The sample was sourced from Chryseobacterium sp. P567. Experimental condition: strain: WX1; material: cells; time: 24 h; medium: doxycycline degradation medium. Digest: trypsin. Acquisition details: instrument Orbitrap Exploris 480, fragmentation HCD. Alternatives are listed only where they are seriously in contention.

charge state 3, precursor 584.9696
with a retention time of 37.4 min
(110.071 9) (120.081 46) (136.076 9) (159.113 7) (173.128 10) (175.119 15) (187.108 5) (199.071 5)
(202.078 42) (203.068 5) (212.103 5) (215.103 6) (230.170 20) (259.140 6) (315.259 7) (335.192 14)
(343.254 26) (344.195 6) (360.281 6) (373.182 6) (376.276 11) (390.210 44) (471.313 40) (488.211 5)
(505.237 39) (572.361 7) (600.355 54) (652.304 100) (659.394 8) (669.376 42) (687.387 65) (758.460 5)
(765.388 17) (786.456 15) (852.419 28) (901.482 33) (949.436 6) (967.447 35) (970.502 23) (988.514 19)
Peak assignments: y1 +R 175.119, y3 +NT 390.210, y4 +D 505.237, y5 +F 652.304, y6 +L 765.388, y7 +S 852.419, y8 +D 967.447, b1 +(+229.16)-L 343.254, b2 +Q 471.313, b3 +E 600.355, b4 +S 687.387, b5 +V 786.456, b6 +D 901.482, b7 +S 988.514, y2-NH3 259.140, y3-NH3 373.182, y4-NH3 488.211, y8-H2O 949.436, b4-H2O 669.376, b7-H2O 970.502, a1 315.259, a3 572.361, a4 659.394, a5 758.460, internal SV-CO 159.113, internal SV 187.108, internal DS 203.068, internal VD 215.103, Imm-F 120.081, tag ion 230.170
Proposed peptide: (+229.16)-LQESVDSLFDNTR
ID confidence: almost certain
Competing matches: none
Elemental formula: C72[13C]4H122N19[15N]O27; Theoretical neutral mass: 1751.8893 Da; Precursor mass error: -1.3 ppm; Explained intensity: 86%; Bonds covered: 11 of 12; Peptide ends: one end was not made by the enzyme